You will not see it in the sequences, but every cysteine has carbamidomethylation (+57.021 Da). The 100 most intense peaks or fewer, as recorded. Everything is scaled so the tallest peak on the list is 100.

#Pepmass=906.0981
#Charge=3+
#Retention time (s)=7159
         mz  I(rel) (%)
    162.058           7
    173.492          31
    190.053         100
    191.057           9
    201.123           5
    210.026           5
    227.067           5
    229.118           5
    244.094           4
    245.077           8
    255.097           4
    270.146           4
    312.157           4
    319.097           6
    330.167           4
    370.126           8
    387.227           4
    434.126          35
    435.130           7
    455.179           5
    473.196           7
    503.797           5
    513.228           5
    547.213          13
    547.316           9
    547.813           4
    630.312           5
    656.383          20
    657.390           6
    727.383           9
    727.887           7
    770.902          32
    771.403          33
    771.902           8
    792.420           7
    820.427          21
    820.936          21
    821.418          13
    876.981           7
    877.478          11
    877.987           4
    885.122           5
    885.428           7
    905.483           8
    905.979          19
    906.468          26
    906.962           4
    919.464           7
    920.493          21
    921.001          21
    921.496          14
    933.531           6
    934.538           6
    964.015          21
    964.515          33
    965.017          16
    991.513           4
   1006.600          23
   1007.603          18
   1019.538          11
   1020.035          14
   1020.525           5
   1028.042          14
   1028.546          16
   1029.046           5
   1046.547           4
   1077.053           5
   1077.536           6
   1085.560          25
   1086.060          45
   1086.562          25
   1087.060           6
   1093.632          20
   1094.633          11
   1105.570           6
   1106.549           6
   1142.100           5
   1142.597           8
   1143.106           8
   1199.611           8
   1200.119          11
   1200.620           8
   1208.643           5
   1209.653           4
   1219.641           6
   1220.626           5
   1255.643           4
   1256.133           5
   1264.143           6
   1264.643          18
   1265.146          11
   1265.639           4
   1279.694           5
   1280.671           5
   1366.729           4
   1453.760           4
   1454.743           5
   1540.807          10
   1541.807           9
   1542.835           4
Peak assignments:
  656.383 y6
  1006.600 y9 +PPR
  503.797 y9++
  1093.632 y10 +S
  547.316 y10++
  1208.643 y11 +D
  1279.694 y12 +A
  1366.729 y13 +S
  1453.760 y14 +S
  727.383 y14++
  1540.807 y15 +S
  770.902 y15++
  820.427 y16++ +V
  876.981 y17++ +L
  920.493 y18++ +S
  964.015 y19++ +S
  1028.042 y20++ +Q
  1085.560 y21++ +D
  1142.100 y22++ +I
  1199.611 y23++ +D
  1264.143 y24++ +E
  190.053 b1 +[+42.0106]-M[+15.9949]
  319.097 b2 +E
  434.126 b3 +D
  547.213 b4 +I
  1019.538 y20-NH3++
  1077.053 y21-NH3++
  1255.643 y24-NH3++
  370.126 b3-CH4SO
  162.058 a1
  227.067 internal-ED-H2O
  244.094 internal-DQ
  245.077 internal-ED
  387.227 internal-SSLV
  473.196 internal-EDID
  191.057 b1 13C
  435.130 b3 13C
  547.813 y10++ 13C
  657.390 y6 13C
  727.887 y14++ 13C
  771.403 y15++ 13C
  771.902 y15++ 13C2
  820.936 y16++ 13C
  877.478 y17++ 13C
  877.987 y17++ 13C2
  921.001 y18++ 13C
  921.496 y18++ 13C2
  964.515 y19++ 13C
  965.017 y19++ 13C2
  1007.603 y9 13C
  1020.035 y20-NH3++ 13C
  1028.546 y20++ 13C
  1029.046 y20++ 13C2
  1086.060 y21++ 13C
  1086.562 y21++ 13C2
  1087.060 y21++ 13C3
  1094.633 y10 13C
  1142.597 y22++ 13C
  1143.106 y22++ 13C2
  1200.119 y23++ 13C
  1200.620 y23++ 13C2
  1209.653 y11 13C
  1541.807 y15 13C
Leading candidate: [+42.0106]-M[+15.9949]EDIDQSSLVSSSADSPPRPPPAFK
Reliability: high, 99%
Other contenders: none found
Mods: acetylation on the N-terminus and oxidation on M1; Chemical formula: C116H182N30O43S; Calculated monoisotopic mass: 2715.2698 Da; Precursor mass error: +1.0 ppm; Bonds covered: 17 of 24; Taxon: Mus musculus; Neutral mass: 2715.272 Da; Residues the ladder does not order: P17-R19, P20-K25

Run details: The sample was taken from Mus musculus. Protein cleavage by trypsin. Recorded with HCD fragmentation (instrument: Orbitrap Fusion Lumos).